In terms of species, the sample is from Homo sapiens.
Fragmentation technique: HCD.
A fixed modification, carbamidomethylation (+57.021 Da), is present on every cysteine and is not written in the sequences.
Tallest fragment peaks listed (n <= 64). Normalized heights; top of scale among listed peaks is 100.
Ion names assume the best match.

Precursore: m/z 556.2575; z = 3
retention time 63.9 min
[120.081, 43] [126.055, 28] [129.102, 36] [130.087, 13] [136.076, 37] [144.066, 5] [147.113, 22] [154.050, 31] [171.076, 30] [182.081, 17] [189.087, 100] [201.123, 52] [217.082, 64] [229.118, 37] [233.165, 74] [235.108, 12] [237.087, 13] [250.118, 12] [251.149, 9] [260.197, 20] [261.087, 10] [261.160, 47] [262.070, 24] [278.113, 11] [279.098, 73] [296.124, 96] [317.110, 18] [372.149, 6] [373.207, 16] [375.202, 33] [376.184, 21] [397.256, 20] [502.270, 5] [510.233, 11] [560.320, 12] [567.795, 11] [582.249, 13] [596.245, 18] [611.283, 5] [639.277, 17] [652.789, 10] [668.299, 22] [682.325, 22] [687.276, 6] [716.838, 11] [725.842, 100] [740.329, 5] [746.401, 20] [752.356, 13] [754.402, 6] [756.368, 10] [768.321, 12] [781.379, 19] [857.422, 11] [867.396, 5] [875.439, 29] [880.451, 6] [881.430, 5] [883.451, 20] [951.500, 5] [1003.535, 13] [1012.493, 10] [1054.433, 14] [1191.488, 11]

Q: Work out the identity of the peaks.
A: 147.11 = y1 +K, 260.20 = y2 +I, 397.26 = y3 +H, 560.32 = y4 +Y, 746.40 = y5 +W, 875.44 = y6 +E, 1003.54 = y7 +K, 502.27 = y7^2+, 567.80 = y8^2+ +M, 682.33 = y11^2+ +GGD, 725.84 = y12^2+ +S, 217.08 = b2 +SE, 129.10 = y1-18, 130.09 = y1-17, 857.42 = y6-18, 716.84 = y12-18^2+, 189.09 = a2, 317.11 = internal-SGGD, 136.08 = Imm-Y

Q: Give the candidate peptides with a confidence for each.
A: SESGGDMKEWYHIK
Assignment confidence: 0.99
Runners-up: none close

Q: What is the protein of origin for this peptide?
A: DNA ligase 3 (LIG3, P49916), residues 128 to 141.